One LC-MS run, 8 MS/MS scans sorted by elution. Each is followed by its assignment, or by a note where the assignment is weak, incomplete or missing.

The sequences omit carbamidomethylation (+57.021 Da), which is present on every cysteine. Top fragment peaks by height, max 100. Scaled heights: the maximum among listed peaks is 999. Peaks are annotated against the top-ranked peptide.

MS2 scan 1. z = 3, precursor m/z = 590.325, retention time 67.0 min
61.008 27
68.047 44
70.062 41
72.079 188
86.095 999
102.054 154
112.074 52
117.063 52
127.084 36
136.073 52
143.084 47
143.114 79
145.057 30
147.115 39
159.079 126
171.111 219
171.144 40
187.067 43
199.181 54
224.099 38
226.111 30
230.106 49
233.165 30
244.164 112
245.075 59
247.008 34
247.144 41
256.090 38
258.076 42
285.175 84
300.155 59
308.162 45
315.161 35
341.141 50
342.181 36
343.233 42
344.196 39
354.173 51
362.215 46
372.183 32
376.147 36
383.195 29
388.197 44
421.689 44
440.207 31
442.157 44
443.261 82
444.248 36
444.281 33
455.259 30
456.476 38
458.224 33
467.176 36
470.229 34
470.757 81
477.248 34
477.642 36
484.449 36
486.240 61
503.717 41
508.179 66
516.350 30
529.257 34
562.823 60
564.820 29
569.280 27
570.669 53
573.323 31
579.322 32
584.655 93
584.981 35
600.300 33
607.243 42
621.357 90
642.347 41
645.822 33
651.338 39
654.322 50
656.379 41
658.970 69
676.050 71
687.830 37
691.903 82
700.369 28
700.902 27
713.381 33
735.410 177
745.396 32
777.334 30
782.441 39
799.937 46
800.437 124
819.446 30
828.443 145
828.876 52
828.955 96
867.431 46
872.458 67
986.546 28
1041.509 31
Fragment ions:
- 147.115: y1
- 244.164: y2
- 308.162: y5(2+)
- 872.458: y7
- 656.379: y12(2+)
- 691.903: y13(2+)
- 735.410: y14(2+)
- 799.937: y15(2+)
- 828.443: y16(2+)
- 171.111: b2
- 300.155: b3
- 458.224: b5
- 529.257: b6
- 642.347: b7
- 713.381: b8
- 819.446: y16-H2O(2+)
- 440.207: b5-H2O
- 584.655: precursor-NH3(3+)
- 70.062: immonium P
- 86.095: immonium L/I
- 102.054: immonium E
Match: LGESAAIAAIKEWGQPK
Confidence in the match: fair
Other possibilities: LGESAAIAALKEWGQPK - speculative
Mass alone cannot separate the I and L versions.

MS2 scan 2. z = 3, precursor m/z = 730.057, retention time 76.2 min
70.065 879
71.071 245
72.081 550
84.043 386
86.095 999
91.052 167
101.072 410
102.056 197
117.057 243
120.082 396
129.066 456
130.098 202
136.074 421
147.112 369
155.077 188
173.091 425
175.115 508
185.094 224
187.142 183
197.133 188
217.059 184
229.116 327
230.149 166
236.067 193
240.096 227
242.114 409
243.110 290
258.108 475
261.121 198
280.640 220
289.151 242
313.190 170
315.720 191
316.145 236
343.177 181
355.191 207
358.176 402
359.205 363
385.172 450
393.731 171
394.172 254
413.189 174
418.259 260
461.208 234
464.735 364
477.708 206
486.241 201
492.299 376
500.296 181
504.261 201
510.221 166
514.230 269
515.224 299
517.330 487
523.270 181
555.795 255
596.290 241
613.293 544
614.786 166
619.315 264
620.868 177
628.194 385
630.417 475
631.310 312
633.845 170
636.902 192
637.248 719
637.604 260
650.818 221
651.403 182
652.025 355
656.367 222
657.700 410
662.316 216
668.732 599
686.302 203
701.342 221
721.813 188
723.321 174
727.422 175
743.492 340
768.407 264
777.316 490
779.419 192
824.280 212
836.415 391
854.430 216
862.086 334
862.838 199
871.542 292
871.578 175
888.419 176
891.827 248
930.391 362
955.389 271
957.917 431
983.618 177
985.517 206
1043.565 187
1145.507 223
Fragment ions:
- 147.112: y1
- 418.259: y4
- 517.330: y5
- 630.417: y6
- 743.492: y7
- 871.578: y8
- 779.419: y14(2+)
- 385.172: b4
- 631.310: b6
- 888.419: b8
- 985.517: y18-H2O(2+)
- 514.230: b5-H2O
- 613.293: b6-H2O
- 102.056: a1
- 173.091: a2
- 70.065: immonium P
- 72.081: immonium V
- 84.043: immonium E-H2O
- 86.095: immonium L/I
- 101.072: immonium Q
- 120.082: immonium F
Match: EAPSFVEQATEQQILVTGIK
Confidence in the match: good
Other possibilities: -
Modifications: none
Calculated monoisotopic mass: 2187.1423 Da
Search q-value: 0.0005
Residues the ladder does not order: E1-S4, F5-V6, E7-Q8, A9-Q12, T17-I19

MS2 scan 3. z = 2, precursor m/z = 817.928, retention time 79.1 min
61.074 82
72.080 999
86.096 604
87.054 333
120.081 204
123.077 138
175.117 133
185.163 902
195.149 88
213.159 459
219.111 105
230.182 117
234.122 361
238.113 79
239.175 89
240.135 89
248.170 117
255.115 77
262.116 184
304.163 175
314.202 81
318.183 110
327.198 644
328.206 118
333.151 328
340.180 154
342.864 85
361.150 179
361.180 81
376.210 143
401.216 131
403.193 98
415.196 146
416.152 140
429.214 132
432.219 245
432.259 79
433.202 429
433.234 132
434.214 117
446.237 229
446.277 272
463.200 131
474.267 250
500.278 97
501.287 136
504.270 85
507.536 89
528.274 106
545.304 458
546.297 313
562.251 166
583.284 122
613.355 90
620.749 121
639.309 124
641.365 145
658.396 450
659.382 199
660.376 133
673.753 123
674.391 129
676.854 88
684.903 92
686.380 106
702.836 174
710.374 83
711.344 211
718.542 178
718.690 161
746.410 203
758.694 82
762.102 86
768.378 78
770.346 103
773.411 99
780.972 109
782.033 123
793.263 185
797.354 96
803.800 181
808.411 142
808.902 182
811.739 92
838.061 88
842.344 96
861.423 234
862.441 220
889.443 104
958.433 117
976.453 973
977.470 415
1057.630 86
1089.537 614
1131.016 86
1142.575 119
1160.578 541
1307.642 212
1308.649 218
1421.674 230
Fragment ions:
- 175.117: y1
- 304.163: y2
- 433.202: y3
- 546.297: y4
- 659.382: y5
- 746.410: y6
- 861.423: y7
- 976.453: y8
- 1089.537: y9
- 1160.578: y10
- 1307.642: y11
- 1421.674: y12
- 711.344: y12(2+)
- 213.159: b2
- 327.198: b3
- 474.267: b4
- 545.304: b5
- 658.396: b6
- 773.411: b7
- 415.196: y3-H2O
- 1142.575: y10-H2O
- 702.836: y12-NH3(2+)
- 195.149: b2-H2O
- 528.274: b5-NH3
- 641.365: b6-NH3
- 958.433: b9-NH3
- 185.163: a2
- 446.277: a4
- 808.411: precursor-H2O(2+)
- 808.902: precursor-NH3(2+)
- 219.111: int. FA
- 234.122: int. NF-CO
- 262.116: int. NF
- 333.151: int. NFA
- 446.237: int. LNFA
- 72.080: immonium V
- 86.096: immonium L/I
- 87.054: immonium N
- 120.081: immonium F
- 1308.649: y11 isotope
Match: VLNFAIDDSILEER as its M+1 isotope
Confidence in the match: good
Other possibilities: -
Modifications: none
Calculated monoisotopic mass: 1632.8359 Da
Residues the ladder does not order: V1-L2

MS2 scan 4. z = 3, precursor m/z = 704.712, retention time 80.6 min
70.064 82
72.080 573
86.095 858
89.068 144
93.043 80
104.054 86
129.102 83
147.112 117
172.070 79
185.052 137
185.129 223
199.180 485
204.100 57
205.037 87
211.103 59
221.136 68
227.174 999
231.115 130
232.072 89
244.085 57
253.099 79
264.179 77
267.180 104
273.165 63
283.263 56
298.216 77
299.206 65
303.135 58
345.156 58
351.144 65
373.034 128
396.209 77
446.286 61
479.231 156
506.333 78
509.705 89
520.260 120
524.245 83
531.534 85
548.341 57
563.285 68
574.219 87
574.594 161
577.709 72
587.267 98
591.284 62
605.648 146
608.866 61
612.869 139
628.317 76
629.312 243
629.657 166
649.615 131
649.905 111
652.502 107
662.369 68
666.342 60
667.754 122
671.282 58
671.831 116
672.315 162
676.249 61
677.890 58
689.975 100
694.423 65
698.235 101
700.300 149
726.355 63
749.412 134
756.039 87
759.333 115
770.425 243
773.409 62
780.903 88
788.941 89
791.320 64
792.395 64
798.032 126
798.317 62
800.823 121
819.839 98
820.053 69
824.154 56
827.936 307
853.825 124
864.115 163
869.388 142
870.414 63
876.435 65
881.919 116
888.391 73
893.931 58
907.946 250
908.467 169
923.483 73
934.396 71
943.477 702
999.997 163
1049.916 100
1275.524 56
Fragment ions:
- 147.112: y1
- 548.341: y10(2+)
- 612.869: y11(2+)
- 770.425: y13(2+)
- 827.936: y14(2+)
- 907.946: y15(2+)
- 943.477: y16(2+)
- 999.997: y17(2+)
- 227.174: b2
- 298.216: b3
- 759.333: b6
- 888.391: b7
- 792.395: b13(2+)
- 129.102: y1-H2O
- 299.206: y3-H2O
- 199.180: a2
- 345.156: int. LAC
- 70.064: immonium P
- 72.080: immonium V
- 86.095: immonium L/I
Match: LLACDWEEVRPDVVILGK
Confidence in the match: good
Other possibilities: -
Modifications: only the fixed ones
Calculated monoisotopic mass: 2111.1085 Da
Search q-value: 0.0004
Residues the ladder does not order: V9-V13, V14-G17

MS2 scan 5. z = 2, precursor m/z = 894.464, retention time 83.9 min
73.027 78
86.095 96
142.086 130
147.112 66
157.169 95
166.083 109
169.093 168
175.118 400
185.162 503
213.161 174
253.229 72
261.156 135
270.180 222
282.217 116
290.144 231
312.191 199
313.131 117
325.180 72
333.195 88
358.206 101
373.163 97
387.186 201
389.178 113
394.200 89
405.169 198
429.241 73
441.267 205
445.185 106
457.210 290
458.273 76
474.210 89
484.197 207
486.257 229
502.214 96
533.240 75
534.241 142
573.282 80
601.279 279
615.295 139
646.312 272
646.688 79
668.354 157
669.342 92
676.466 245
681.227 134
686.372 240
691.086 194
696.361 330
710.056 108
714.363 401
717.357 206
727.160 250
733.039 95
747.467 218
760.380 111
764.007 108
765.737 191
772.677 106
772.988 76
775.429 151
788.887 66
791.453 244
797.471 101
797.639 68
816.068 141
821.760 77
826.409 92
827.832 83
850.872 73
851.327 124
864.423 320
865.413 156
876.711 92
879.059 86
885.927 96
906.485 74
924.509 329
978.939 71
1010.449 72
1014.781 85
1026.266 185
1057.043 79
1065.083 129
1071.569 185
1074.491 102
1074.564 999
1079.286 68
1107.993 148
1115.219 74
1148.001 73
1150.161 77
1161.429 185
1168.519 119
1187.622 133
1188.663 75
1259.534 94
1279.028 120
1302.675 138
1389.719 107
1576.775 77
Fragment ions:
- 175.118: y1
- 290.144: y2
- 405.169: y3
- 533.240: y4
- 646.312: y5
- 717.357: y6
- 864.423: y7
- 1074.564: y9
- 1187.622: y10
- 1302.675: y11
- 213.161: b2
- 270.180: b3
- 486.257: b5
- 601.279: b6
- 714.363: b7
- 924.509: b9
- 1071.569: b10
- 696.361: b7-H2O
- 906.485: b9-H2O
- 185.162: a2
- 573.282: a6
- 686.372: a7
- 387.186: int. LGSE
- 86.095: immonium L/I
Match: VLGSEDLPIFALQDDR
Confidence in the match: firm
Other possibilities: -
Modifications: none
Calculated monoisotopic mass: 1786.9101 Da
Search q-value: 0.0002
Residues the ladder does not order: V1-L2, S4-E5, P8-I9

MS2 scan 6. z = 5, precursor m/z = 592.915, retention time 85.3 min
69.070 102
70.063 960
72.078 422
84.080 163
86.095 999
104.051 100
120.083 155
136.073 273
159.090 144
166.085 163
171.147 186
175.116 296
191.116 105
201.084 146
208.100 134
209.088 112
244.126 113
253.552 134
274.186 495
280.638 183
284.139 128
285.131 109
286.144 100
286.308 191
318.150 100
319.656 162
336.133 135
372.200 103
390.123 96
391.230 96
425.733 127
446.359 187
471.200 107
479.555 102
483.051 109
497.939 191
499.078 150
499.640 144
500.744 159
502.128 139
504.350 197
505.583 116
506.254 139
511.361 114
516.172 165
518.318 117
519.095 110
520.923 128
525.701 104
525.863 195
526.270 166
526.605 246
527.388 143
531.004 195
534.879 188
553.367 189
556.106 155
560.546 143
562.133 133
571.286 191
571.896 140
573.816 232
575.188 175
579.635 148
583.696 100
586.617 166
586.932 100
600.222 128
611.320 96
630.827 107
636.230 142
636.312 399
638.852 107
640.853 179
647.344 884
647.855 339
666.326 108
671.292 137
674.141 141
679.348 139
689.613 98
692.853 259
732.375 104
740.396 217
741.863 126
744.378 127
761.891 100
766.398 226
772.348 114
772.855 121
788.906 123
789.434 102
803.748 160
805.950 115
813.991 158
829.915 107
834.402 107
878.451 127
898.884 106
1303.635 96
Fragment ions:
- 175.116: y1
- 274.186: y2
- 573.816: y9(2+)
- 647.344: y10(2+)
- 740.396: y11(2+)
- 788.906: y12(2+)
- 526.270: y12(3+)
- 244.126: b2
- 506.254: b4
- 636.312: b11(2+)
- 692.853: b12(2+)
- 834.402: b14(2+)
- 803.748: b20(3+)
- 772.348: b7-NH3
- 732.375: b13-H2O(2+)
- 391.230: int. KVY
- 70.063: immonium P
- 72.078: immonium V
- 84.080: immonium K-NH3
- 86.095: immonium L/I
- 104.051: immonium M
- 120.083: immonium F
- 136.073: immonium Y
- 159.090: immonium W
- 526.605: y12(3+) isotope
Match: DKVYPEGTHIMIPWFERPVIYDVR
Confidence in the match: good
Other possibilities: -
Modifications: none
Calculated monoisotopic mass: 2959.5055 Da
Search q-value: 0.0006
Residues the ladder does not order: D1-K2, V3-Y4, P5-M11, E16-I20, Y21-D22

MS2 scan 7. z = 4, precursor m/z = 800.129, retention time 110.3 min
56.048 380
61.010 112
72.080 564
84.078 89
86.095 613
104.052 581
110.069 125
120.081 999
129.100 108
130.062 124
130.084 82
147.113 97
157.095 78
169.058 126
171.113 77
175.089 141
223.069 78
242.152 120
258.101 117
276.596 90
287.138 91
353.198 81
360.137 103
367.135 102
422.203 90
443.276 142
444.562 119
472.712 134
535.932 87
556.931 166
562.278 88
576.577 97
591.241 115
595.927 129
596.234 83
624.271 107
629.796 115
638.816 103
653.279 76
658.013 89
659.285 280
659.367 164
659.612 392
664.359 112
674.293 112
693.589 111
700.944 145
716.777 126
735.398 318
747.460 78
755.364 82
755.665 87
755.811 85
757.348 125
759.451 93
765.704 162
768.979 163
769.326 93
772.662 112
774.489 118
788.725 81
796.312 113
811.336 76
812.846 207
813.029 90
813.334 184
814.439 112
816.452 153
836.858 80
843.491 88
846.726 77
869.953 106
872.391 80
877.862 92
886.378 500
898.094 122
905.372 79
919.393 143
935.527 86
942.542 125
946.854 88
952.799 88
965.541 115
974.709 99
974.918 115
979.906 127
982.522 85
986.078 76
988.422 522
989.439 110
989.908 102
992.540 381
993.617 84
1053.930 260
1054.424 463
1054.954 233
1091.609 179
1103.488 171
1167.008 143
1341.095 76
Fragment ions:
- 147.113: y1
- 664.359: y5
- 735.398: y6
- 935.527: y8
- 992.540: y9
- 1091.609: y10
- 769.326: b17(2+)
- 812.846: b18(2+)
- 886.378: b19(2+)
- 988.422: b21(2+)
- 659.285: b21(3+)
- 1053.930: b22(2+)
- 1103.488: b23(2+)
- 129.100: y1-H2O
- 130.084: y1-NH3
- 877.862: b19-NH3(2+)
- 979.906: b21-NH3(2+)
- 1167.008: b25-NH3(2+)
- 367.135: int. HGGD
- 72.080: immonium V
- 86.095: immonium L/I
- 104.052: immonium M
- 110.069: immonium H
- 120.081: immonium F
- 1054.424: b22(2+) isotope
Match: LKHGGDDDRGNSGGGGGSFFGMVGSLAQEFLK
Confidence in the match: good
Other possibilities: -
Modifications: none
Calculated monoisotopic mass: 3196.4996 Da
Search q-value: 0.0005
Residues the ladder does not order: L1-G17, F20-G21, S25-L26, Q28-L31

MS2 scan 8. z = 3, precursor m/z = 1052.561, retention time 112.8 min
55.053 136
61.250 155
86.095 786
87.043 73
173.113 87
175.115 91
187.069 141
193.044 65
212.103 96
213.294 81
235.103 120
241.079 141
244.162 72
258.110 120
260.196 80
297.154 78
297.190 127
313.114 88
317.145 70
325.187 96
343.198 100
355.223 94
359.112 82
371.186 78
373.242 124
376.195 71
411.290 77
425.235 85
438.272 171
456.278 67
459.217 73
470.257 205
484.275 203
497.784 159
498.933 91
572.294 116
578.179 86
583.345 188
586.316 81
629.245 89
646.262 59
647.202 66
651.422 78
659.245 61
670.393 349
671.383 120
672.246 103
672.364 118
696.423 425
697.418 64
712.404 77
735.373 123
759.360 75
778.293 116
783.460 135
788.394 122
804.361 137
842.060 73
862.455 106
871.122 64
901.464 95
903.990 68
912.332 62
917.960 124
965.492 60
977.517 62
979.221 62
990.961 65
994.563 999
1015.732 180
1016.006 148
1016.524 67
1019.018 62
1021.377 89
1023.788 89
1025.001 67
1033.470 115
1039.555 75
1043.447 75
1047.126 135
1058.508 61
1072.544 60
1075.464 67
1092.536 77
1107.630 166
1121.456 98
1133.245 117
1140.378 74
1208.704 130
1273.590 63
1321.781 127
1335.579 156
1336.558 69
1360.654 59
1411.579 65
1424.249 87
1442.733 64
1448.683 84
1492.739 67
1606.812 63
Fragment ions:
- 260.196: y2
- 670.393: y7
- 994.563: y11
- 497.784: y11(2+)
- 1208.704: y13
- 1321.781: y14
- 470.257: b5
- 583.345: b6
- 696.423: b7
- 783.460: b8
- 1058.508: b10
- 1273.590: b12
- 1360.654: b13
- 212.103: int. PGG
- 258.110: int. ADA
- 297.154: int. PGAA
- 325.187: int. LPGG
- 86.095: immonium L/I
Match: IVADALISDCSQSVFDLITLPGGIPGAANLK
Confidence in the match: good
Other possibilities: -
Modifications: only the fixed ones
Calculated monoisotopic mass: 3154.6584 Da
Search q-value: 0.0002
Residues the ladder does not order: I1-A5, D9-C10, S11-Q12, V14-L17, T19-L20, P21-I24, P25-N29, L30-K31

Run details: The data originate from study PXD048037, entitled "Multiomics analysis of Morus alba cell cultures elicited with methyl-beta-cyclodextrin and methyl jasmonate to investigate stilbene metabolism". Origin (species): Morus alba. Experimental condition: material: suspension culture cells; extract: total protein, phenol extraction, tryptic digest; time: 24 h. Enzymatic digestion was performed using trypsin. Instrument and fragmentation method: 6550 iFunnel Q-TOF LC/MS, CID.